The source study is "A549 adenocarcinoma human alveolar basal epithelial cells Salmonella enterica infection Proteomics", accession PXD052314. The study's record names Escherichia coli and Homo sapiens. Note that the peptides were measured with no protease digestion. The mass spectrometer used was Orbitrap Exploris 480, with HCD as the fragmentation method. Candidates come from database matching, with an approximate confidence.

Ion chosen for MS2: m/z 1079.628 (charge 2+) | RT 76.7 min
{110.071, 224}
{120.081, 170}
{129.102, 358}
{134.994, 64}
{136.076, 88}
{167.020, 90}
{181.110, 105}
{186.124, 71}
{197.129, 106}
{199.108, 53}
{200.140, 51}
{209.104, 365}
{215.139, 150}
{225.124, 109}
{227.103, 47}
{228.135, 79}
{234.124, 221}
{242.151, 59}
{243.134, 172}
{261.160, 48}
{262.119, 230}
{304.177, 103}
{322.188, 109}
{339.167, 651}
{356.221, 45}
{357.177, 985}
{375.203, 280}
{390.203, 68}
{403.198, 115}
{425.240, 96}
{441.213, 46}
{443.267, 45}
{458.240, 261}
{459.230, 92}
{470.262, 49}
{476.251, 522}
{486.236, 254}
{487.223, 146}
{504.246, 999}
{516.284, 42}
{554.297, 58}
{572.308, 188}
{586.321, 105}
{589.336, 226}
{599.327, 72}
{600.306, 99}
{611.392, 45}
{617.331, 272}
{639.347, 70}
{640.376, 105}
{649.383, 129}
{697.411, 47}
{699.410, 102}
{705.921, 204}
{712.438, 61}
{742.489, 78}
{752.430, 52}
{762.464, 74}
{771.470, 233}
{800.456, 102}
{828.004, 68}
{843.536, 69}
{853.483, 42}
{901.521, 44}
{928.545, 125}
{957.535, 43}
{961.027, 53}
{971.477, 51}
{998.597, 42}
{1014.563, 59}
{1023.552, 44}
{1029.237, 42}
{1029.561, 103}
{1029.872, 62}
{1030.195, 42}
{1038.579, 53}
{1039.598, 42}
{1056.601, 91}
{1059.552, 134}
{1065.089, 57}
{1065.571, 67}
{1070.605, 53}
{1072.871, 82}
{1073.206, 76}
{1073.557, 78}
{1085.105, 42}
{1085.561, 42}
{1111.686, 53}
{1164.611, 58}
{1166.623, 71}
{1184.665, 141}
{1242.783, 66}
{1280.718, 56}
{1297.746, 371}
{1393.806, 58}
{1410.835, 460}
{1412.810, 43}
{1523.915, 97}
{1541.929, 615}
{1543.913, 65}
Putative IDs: {"ELNFLPTTGTKLTKQQLIL": 0.90}
PTMs: none; Chemical formula: C99H168N24O29; Calculated monoisotopic mass: 2157.2409 Da; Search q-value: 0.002; Protein: 26S proteasome non-ATPase regulatory subunit 8 (PSMD8, P48556); Residues: 125-143; Protein's organism: Homo sapiens; Residues whose order the peaks leave open: E1-L2, P6-T8, G9-L12, K14-L17
Fragment matches: 120.081 -> imm. F; 215.139 -> a2; 225.124 -> b2-H2O; 243.134 -> b2; 339.167 -> b3-H2O; 357.177 -> b3; 375.203 -> internal-LNF; 476.251 -> a4; 486.236 -> b4-H2O; 487.223 -> b4-NH3; 504.246 -> b4; 586.321 -> internal-PTTGTK; 589.336 -> a5; 599.327 -> b5-H2O; 600.306 -> b5-NH3; 617.331 -> b5; 742.489 -> y6; 762.464 -> y14-H2O++; 771.470 -> y14++; 828.004 -> y15++; 843.536 -> y7; 957.535 -> b17++; 1242.783 -> y11; 1523.915 -> y14-H2O; 1541.929 -> y14